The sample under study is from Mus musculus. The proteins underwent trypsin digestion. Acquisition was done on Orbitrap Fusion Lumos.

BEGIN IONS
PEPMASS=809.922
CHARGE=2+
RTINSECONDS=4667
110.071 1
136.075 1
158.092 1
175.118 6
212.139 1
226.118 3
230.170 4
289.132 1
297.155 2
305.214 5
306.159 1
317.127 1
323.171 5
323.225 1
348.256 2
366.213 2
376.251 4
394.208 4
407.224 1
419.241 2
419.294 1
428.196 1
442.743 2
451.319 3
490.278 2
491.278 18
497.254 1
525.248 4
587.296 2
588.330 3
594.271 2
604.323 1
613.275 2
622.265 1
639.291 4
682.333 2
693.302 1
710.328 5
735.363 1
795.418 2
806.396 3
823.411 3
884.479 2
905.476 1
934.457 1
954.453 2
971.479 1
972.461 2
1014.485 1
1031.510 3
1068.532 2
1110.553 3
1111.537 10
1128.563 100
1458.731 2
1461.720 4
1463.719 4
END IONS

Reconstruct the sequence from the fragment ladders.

The precursor sits at m/z 809.922 with charge 2+, so the neutral mass is 1617.829 Da.

y ladder, read from the C-terminal end, beginning with water plus a proton (19.018):
y1 175.118: +156.100 = R
y2 306.159: +131.041 = M
y3 419.241: +113.082 = L/I
y4 490.278: +71.037 = A
y5 604.323: +114.045 = N
y6 735.363: +131.040 = M
y7 806.396: +71.033 = A
y8 934.457: +128.061 = Q
y9 1031.510: +97.053 = P
y10 1128.563: +97.053 = P
Between the last y ion and the whole peptide (MH+): 490.27 = a gap, perhaps W, or A + D, or E + G, after taking off the terminal +304.21

b series, N-terminal residue first, counted from a proton (1.007):
b1 376.251: +375.244 = A with the terminal +304.21
b2 491.278: +115.027 = D
b3 588.330: +97.052 = P
b ion 884.479: +296.149 = a gap of unknown composition

Peptide matched to the spectrum: (tmtpro)-ADPPQAMNALMR, computed mass 1617.829 Da. Note that the steps do not separate L from I.

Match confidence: confident, 99%
What each peak is: y1-NH3+ (158.09) | y1+ (175.12) | internal-PQ (226.12) | y2-NH3+ (289.13) | internal-PQA (297.16) | cleaved tag (305.21) | y2+ (306.16) | internal-AMN (317.13) | internal-PPQ (323.17) | a1+ (348.26) | b1+ (376.25) | internal-PPQA (394.21) | y3+ (419.24) | internal-PQAM (428.20) | y4+ (490.28) | b2+ (491.28) | internal-PPQAM (525.25) | y5-NH3+ (587.30) | b3+ (588.33) | y5+ (604.32) | internal-PQAMNA (613.28) | internal-PPQAMN (639.29) | y6+ (735.36) | y7+ (806.40) | b6+ (884.48) | y8+ (934.46) | y9-NH3+ (1014.49) | y9+ (1031.51) | y10+ (1128.56)